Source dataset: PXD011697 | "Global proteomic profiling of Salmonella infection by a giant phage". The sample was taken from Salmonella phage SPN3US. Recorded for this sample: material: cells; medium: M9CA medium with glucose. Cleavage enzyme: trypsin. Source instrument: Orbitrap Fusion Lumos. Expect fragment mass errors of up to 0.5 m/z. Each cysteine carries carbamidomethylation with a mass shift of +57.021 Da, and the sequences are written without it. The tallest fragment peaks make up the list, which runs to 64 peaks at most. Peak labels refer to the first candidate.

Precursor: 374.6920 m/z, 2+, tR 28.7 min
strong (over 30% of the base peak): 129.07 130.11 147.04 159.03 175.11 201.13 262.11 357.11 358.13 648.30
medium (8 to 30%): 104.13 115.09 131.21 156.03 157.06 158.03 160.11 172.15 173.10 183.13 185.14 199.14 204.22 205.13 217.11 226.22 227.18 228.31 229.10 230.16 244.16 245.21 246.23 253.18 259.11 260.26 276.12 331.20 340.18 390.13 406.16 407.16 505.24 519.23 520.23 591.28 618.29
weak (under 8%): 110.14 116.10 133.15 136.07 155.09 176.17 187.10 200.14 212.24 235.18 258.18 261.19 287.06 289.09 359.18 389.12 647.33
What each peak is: 175.11 [y1]; 406.16 [y3]; 519.23 [y4]; 260.26 [y4++]; 647.33 [y6]; 159.03 [b2]; 157.06 [y1-H2O]; 158.03 [y1-NH3]; 229.10 [y2-NH3]; 389.12 [y3-NH3]; 212.24 [b3-H2O]
Possible peptides:
1. TGALCAR (confidence 0.99)
Modifications: only the fixed ones
Molecular formula: C29H53N11O10S
Theoretical neutral mass: 747.3698 Da
Mass error: -0.4 ppm
Explained intensity: 21%
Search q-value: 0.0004
Residues whose order the peaks leave open: C5-A6